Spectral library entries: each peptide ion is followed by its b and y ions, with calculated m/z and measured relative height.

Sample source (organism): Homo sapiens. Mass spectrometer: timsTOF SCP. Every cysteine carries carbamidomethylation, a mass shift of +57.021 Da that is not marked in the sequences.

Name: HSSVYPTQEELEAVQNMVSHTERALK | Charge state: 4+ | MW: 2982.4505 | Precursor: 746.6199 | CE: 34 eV
m/z             Relative (%)    Ion
574.26          100             b5
450.71          57              b8++
707.37          52              y12++
671.31          51              b6
1042.53         49              y18++
1106.55         42              y19++
785.87          41              b14++
586.32          40              y10++
913.48          40              y16++
336.16          38              b6++
643.34          37              y11++
579.76          36              b10++
411.20          35              b4
756.90          35              y13++
772.36          32              b7
471.26          31              y8++
792.42          31              y14++
856.94          27              y15++
1157.08         26              y20++
1040.58         25              y9
1158.51         25              b10
978.00          24              y17++
616.38          23              y5
900.42          23              b8
1029.46         22              b9
700.82          21              b12++
312.13          19              b3
487.34          10              y4
515.24          3               b9++
941.52          3               y8

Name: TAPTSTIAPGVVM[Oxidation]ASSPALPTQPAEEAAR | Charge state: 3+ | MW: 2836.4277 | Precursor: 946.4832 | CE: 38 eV
m/z             Relative (%)    Ion
743.37          100             y7
672.36          87              b7
675.85          79              y13++
535.27          78              y10++
1069.53         58              y10
559.27          42              b6
743.39          31              b8
996.54          28              b11
871.43          16              y8
1048.03         16              y21++
591.81          6               y11++

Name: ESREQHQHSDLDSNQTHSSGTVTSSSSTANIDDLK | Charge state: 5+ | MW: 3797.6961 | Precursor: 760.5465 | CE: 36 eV
m/z             Relative (%)    Ion
516.73          100             b8++
532.27          85              y10++
889.46          83              y8
490.25          82              y4
788.41          65              y7
619.30          61              y12++
1032.46         59              b8
717.38          57              y6
767.34          36              b6

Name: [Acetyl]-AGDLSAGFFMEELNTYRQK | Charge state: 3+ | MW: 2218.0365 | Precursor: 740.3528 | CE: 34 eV
m/z             Relative (%)    Ion
910.94          100             y15++
967.48          93              y16++
399.19          79              b4
286.10          70              b3
486.22          68              b5
1051.55         61              y8
831.90          53              y13++
526.28          50              y8++
729.86          48              y11++
656.32          41              y10++
1053.50         41              y18++
867.42          40              y14++
922.51          37              y7
614.28          27              b7
809.43          20              y6

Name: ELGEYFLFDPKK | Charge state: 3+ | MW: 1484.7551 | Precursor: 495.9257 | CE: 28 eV
m/z             Relative (%)    Ion
429.20          100             b4
374.22          96              y6++
372.26          89              y3
634.36          79              y5
622.32          74              y10++
275.21          69              y2
747.44          67              y6
529.29          64              y8++
487.29          58              y4
894.51          49              y7

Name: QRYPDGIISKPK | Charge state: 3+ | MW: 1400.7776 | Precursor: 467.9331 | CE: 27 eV
m/z             Relative (%)    Ion
448.23          100             b3
459.29          67              y4
830.42          56              b7
717.33          54              b6
572.38          53              y5
637.37          53              y11++
660.31          49              b5
244.17          46              y2
857.51          34              y8

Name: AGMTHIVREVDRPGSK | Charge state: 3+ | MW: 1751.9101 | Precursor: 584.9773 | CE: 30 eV
m/z             Relative (%)    Ion
696.89          100             y12++
747.41          53              y13++
547.79          48              b10++
498.26          45              b9++
812.93          41              y14++
628.36          41              y11++
605.31          39              b11++
433.74          36              b8++
522.28          36              y9++
571.82          36              y10++
544.32          35              y5
361.15          34              b4
260.11          33              b3
388.22          30              y4
611.30          30              b6
710.37          30              b7
498.21          25              b5
683.36          23              b12++
659.35          23              y6
758.42          13              y7
841.44          9               y15++
887.46          7               y8
731.88          4               b13++

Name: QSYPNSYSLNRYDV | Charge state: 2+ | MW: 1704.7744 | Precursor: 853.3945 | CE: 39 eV
m/z             Relative (%)    Ion
379.16          100             b3
396.18          96              y3
677.29          81              b6
590.26          77              b5
216.10          67              b2
866.44          53              y7
1029.50         51              y8
552.28          48              y4
476.21          43              b4
1116.53         31              y9
1230.57         26              y10
666.32          21              y5
1490.69         19              y12
1327.63         18              y11
779.40          16              y6

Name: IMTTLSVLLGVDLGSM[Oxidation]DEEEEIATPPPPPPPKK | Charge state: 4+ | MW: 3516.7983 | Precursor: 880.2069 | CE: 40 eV
m/z             Relative (%)    Ion
935.98          100             y17++
477.79          95              y9++
346.18          91              b3
1053.01         86              y19++
954.58          80              y9
1081.52         80              y20++
528.32          79              y10++
429.27          69              y8++
1273.62         64              y24++
560.31          54              b5
566.37          45              y5
746.41          45              b7
760.47          44              y7
1386.70         41              y26++
1128.67         33              b11